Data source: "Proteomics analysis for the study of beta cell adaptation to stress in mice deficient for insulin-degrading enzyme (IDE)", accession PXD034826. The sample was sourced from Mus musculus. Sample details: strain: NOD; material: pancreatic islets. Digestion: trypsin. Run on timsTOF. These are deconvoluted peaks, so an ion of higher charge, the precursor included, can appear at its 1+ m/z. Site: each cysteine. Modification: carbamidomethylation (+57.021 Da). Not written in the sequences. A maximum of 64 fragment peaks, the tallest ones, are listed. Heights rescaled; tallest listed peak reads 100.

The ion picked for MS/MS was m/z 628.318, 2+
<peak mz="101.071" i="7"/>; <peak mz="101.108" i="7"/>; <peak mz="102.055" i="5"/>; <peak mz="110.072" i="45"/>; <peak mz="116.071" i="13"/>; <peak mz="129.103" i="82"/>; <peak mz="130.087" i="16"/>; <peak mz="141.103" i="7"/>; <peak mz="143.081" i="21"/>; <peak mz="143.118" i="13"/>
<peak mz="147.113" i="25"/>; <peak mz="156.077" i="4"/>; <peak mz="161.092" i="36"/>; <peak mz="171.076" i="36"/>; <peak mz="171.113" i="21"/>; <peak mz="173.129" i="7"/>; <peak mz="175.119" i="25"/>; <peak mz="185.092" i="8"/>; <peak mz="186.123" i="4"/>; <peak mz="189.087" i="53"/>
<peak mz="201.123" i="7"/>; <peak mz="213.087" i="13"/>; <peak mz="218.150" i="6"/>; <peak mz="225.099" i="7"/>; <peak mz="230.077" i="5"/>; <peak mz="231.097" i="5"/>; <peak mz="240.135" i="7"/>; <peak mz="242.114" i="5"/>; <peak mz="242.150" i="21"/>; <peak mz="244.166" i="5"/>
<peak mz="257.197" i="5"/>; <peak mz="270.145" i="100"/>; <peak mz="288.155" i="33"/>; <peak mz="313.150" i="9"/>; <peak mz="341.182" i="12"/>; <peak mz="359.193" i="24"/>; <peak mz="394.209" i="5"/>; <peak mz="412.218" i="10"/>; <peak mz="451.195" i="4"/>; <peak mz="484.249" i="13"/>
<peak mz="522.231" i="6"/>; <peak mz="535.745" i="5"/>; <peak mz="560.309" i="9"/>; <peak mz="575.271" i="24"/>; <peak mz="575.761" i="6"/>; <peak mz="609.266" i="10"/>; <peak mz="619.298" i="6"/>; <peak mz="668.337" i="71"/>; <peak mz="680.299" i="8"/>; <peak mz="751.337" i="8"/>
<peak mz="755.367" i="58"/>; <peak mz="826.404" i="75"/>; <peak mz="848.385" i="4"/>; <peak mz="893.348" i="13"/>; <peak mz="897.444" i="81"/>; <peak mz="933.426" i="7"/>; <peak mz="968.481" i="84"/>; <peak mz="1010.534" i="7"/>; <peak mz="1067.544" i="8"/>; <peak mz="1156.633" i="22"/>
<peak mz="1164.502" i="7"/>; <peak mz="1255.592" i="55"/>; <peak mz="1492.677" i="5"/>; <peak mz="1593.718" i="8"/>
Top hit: STVAAASPSHEAK (prob. 99%)
Molecular formula: C52H86N16O20 | Backbone bonds with an ion: 9 of 12 | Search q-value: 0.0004 | Specificity: one end was not made by the enzyme | Order not shown by the fragments: S1-T2, P8-S9, H10-E11
Explained peaks: Imm-K at 101.11; Imm-E at 102.06; Imm-H at 110.07; y1-H2O at 129.10; y1-NH3 at 130.09; int. AA at 143.08; int. VA-CO at 143.12; y1 at 147.11; a2 at 161.09; b2-H2O at 171.08; int. VA at 171.11; int. SP at 185.09; b2 at 189.09; y2-NH3 at 201.12; y2 at 218.15; int. SH at 225.10; int. VAA at 242.15; b3-H2O at 270.15; b3 at 288.16; b4-H2O at 341.18; b4 at 359.19; b5-H2O at 412.22; int. PSHE at 451.20; y4 at 484.25; int. PSHEA at 522.23; y6 at 668.34; y7 at 755.37; y8 at 826.40; y9 at 897.44; y10 at 968.48; y11 at 1067.54